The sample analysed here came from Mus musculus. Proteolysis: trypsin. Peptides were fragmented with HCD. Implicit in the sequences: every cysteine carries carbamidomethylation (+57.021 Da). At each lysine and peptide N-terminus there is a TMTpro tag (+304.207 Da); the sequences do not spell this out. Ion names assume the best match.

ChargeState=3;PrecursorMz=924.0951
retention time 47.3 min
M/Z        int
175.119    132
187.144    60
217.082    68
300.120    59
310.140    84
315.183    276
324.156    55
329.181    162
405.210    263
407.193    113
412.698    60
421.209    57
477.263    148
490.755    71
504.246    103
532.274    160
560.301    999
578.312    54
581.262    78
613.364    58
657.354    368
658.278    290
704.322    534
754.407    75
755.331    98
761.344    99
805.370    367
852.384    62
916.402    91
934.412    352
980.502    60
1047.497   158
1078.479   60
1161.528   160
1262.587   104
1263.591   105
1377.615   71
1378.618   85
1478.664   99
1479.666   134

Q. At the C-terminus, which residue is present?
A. R = arginine.

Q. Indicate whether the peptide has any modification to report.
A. Yes; phosphorylation on T3.

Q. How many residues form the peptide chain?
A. A total of 22 residues.

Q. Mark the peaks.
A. {"175.119": "y1+ +R", "405.210": "y3+ +TE", "704.322": "y6+ +PSD", "805.370": "y7+ +T", "934.412": "y8+ +E", "1047.497": "y9+ +L", "1262.587": "y11+ +TN", "1377.615": "y12+ +D", "1478.664": "y13+ +T", "477.263": "b2+ +GD", "658.278": "b3+ +T(+79.97)", "755.331": "b4+ +P", "852.384": "b5+ +P", "1078.479": "b7+ +PE", "916.402": "y8-H2O+", "560.301": "b3-H3PO4+", "657.354": "b4-H3PO4+", "754.407": "b5-H3PO4+", "980.502": "b7-H3PO4+", "217.082": "int(TD)", "300.120": "int(PSD)", "324.156": "int(PPE)", "329.181": "int(TNL)", "421.209": "int(PPPE)", "1263.591": "y11+ M+1", "1378.618": "y12+ M+1", "1479.666": "y13+ M+1"}

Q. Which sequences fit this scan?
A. GDT(+79.97)PPPETITDTNLETPSDTER
Estimated probability: 0.99
Alternative assignments: none

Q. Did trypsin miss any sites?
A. None were missed.

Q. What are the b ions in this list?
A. b2, b3, b4, b5 and b7.